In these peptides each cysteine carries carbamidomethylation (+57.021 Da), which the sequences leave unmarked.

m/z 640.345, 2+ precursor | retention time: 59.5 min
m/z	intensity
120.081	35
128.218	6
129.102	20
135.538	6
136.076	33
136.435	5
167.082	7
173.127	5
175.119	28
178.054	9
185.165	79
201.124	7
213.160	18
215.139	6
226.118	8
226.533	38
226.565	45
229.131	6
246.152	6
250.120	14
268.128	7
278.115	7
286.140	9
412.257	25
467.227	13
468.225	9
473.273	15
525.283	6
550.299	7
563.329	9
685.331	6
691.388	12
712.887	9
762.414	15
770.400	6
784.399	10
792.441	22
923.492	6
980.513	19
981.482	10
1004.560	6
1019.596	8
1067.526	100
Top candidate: VISGMTQGIFAR
Chance of being right: 99%
Alternatives: none found
Modified residues: none | Chemical formula: C56H94N16O16S | Monoisotopic mass: 1278.6754 Da | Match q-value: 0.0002 | Neutral mass: 1278.675 Da
Ion assignments:
mz,ion
175.119,y(1)
246.152,y(2)
563.329,y(5)
691.388,y(6)
792.441,y(7)
923.492,y(8)
980.513,y(9)
1067.526,y(10)
213.160,b(2)
229.131,y(2)-NH3
185.165,a(2)
173.127,IS-CO internal
201.124,IS internal
120.081,Imm-F

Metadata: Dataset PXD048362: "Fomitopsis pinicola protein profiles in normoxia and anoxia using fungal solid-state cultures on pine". Sample from Fomitopsis pinicola. The digesting enzyme was trypsin. Mass spectrometer: Orbitrap Exploris 480.